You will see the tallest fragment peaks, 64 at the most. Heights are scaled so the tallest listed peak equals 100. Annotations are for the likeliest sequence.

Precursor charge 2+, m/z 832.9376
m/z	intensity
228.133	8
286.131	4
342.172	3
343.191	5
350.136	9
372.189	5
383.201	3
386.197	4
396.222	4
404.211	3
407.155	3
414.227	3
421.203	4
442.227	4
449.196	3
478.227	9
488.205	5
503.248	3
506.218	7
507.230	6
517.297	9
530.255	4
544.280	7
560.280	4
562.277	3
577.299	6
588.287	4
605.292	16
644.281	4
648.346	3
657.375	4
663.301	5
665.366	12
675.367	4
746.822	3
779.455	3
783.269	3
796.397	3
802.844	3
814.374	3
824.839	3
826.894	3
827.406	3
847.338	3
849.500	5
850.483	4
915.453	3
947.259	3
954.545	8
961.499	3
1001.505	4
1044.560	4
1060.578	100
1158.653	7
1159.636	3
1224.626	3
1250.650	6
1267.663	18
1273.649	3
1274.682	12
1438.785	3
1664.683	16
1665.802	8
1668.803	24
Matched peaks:
* 404.211 = y3 +EQK
* 517.297 = y4 +L
* 1060.578 = y9
* 1159.636 = y10 +V
* 1274.682 = y11 +D
* 228.133 = b3 +GVA
* 506.218 = b5 +YD
* 605.292 = b6 +V
* 1001.505 = b10
* 386.197 = y3-H2O
* 488.205 = b5-H2O
* 478.227 = a5
* 577.299 = a6
* 350.136 = internal-AYD
* 544.280 = internal-PN(deam)AIF
Interpretation: GVAYDVPN(deam)AIFLEQK, probability 85% or other, probability 15%
Chemical formula: C77H117N17O24; Precursor error: +8.9 ppm; Matched intensity: 46%; From protein: Lanosterol 14-alpha demethylase (Cyp51a1, Q8K0C4); Residues: 142-156; Species: Mus musculus; Observed mass: 1663.861 Da; Stretches of unproven order: G1-A3, P7-I10, E13-K15

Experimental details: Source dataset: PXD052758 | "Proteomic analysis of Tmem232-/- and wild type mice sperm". Source organism: Mus musculus. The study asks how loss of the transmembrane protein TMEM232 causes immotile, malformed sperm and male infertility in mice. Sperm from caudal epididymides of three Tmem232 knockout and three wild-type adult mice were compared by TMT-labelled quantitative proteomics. Experimental condition: material: sperm from caudal epididymis; time: 8 weeks old; multiplexed genotypes: Tmem232 knockout and wild type. The peptides come from proteins digested with trypsin. The experiment used timsTOF Pro as its mass spectrometer. Peaks come from MaxQuant's processed lists, in which most multiply charged fragments are given as 1+.